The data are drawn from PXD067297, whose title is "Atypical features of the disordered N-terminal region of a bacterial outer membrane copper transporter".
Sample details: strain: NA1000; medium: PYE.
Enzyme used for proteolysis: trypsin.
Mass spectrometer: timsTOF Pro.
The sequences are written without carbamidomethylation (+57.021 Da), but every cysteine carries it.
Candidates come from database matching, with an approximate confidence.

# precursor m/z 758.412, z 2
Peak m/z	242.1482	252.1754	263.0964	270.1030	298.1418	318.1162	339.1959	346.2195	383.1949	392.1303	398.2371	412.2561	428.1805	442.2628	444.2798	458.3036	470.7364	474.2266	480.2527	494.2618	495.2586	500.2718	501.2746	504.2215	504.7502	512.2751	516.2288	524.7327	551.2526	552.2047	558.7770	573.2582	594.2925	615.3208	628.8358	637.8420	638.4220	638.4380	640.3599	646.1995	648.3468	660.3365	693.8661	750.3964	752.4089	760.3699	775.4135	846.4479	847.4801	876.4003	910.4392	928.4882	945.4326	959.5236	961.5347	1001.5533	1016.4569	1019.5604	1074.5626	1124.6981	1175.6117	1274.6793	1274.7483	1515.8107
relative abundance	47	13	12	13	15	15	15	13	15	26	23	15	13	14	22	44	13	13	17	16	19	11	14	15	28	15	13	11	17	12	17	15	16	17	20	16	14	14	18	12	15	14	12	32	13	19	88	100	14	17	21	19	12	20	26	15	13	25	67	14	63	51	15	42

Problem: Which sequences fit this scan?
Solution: LQVTDIADAMILGR (almost certain, 99%)

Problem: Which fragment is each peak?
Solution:
242.15 b2
442.26 b4
458.30 y4
628.84 y12-H2O^2+
637.84 y12^2+
775.41 y7
846.45 y8
910.44 b9-NH3
959.52 y9
1074.56 y10
1175.61 y11
1274.68 y12
1515.81 p

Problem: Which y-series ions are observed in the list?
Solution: y4, y7, y8, y9, y10, y11 and y12.